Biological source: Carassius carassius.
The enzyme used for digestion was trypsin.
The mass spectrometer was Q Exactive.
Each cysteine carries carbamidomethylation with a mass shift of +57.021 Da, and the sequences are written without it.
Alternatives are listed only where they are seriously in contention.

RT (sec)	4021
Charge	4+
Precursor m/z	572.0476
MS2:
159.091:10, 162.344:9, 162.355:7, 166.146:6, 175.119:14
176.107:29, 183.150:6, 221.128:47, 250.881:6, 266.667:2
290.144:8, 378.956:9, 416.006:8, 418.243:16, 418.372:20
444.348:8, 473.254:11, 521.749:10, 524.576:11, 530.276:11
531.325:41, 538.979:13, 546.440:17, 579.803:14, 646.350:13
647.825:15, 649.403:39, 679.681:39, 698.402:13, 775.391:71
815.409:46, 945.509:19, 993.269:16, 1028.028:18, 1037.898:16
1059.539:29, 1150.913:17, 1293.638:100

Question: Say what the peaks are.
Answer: 159.091: immonium W, 175.119: y1+, 221.128: a2+, 290.144: y2+, 418.243: y3+, 473.254: y8++, 530.276: y9++, 531.325: y4+, 579.803: y10++, 646.350: y5+, 679.681: y17+++, 775.391: y6+, 945.509: y8+, 1059.539: y9+

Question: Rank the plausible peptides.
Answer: FTGIKHEWQVNGLEDIKDR, probability 99%

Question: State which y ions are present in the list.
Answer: y1, y2, y3, y4, y5, y6, y8, y9, y10 and y17.

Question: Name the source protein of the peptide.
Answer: Cofilin-1 (cfl1, A0A6P6L9Z3, Carassius auratus), residues 125 to 143.